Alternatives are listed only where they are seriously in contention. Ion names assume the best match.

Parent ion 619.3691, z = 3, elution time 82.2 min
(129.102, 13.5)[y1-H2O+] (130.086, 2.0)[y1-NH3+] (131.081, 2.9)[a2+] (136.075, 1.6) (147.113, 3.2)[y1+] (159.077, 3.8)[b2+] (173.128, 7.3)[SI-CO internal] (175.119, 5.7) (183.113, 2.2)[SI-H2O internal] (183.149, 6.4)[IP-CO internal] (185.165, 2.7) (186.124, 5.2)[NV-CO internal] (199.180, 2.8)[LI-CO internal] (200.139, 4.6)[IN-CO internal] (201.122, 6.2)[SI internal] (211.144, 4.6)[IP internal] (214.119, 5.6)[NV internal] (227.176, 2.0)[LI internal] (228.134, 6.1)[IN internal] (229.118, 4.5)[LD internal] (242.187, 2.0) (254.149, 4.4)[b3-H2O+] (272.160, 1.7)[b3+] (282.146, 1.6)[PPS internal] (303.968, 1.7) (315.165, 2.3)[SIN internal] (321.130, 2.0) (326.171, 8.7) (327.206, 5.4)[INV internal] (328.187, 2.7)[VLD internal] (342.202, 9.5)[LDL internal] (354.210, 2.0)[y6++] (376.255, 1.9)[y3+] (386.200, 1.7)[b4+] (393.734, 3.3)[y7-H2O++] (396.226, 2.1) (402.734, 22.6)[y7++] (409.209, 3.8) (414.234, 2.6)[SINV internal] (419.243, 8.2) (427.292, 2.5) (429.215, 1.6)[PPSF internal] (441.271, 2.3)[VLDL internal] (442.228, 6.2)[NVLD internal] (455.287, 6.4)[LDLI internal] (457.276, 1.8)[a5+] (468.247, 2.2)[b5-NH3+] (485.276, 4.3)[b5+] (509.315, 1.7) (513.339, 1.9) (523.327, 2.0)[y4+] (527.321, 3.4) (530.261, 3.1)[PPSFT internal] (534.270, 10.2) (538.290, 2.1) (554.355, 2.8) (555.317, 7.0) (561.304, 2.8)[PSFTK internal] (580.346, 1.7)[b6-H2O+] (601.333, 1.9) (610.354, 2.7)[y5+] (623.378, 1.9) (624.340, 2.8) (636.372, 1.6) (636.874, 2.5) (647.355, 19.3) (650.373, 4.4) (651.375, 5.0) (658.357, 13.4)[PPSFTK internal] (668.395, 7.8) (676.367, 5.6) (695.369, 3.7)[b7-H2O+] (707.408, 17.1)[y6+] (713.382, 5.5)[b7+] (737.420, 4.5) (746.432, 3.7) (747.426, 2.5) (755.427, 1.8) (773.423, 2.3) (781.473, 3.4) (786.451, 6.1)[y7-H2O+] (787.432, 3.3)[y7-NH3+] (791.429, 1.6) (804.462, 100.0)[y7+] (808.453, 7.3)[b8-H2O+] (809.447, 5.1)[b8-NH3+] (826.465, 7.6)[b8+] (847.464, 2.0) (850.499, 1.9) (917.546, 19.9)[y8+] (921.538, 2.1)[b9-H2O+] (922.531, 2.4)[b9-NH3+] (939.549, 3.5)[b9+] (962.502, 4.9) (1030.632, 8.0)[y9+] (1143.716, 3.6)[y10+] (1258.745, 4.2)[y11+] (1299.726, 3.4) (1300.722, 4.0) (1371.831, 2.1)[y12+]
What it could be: {"ASINVLDLIIPPSFTKK": "high, 99%"}
Modified residues: none
Calculated monoisotopic mass: 1855.0819 Da
Precursor error: +1.9 ppm
Matched intensity: 71%
Protein's organism: Mus musculus
Measured neutral mass: 1855.085 Da

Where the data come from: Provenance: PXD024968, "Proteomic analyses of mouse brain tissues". Organism(s): Mus musculus. Protease used: trypsin. The instrument was Q Exactive HF, and the fragmentation method was HCD.